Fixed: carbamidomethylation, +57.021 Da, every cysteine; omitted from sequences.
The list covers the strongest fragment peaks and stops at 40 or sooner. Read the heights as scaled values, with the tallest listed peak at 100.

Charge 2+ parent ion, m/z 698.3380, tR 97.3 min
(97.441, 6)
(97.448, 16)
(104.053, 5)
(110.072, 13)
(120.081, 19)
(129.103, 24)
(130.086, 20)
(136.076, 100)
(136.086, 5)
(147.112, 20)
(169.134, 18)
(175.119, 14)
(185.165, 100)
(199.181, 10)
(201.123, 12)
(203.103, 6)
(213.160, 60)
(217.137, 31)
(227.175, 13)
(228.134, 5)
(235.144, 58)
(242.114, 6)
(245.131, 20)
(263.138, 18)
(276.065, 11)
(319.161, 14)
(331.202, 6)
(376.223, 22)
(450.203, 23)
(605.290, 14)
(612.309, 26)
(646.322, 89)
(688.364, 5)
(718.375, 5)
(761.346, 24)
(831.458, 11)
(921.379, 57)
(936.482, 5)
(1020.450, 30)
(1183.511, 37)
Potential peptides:
1) LVYVCDPVMGDK 0.99
Chemical formula: C61H98N14O19S2; Monoisotopic mass: 1394.6574 Da; Error: +2.9 ppm; Explained intensity: 73%; Cleavages seen: 8 of 11; Precursor neutral mass: 1394.661 Da; Residues whose order the peaks leave open: L1-V2, P7-V8, G10-D11
Fragment matches:
imm(M) 104.05
y1-H2O 129.10
y1-NH3 130.09
imm(Y) 136.08
y1 147.11
a2 185.17
b2 213.16
int(VY-CO) 235.14
int(VY) 263.14
int(CD) 276.07
y3 319.16
b3 376.22
y4 450.20
y6 646.32
y7 761.35
y8 921.38
y9 1020.45
y10 1183.51

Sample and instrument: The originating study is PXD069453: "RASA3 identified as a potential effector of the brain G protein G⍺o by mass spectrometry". Taxon: Mus musculus. The sample: material: whole brain lysate immunoprecipitate; treatment: anti-Gαo IP, GDP; dose: 100 µM nucleotide; extract: gel plug in-gel tryptic digest. The protein sample was treated with trypsin for digestion. Mass spectrometer Q Exactive Plus, fragmentation HCD.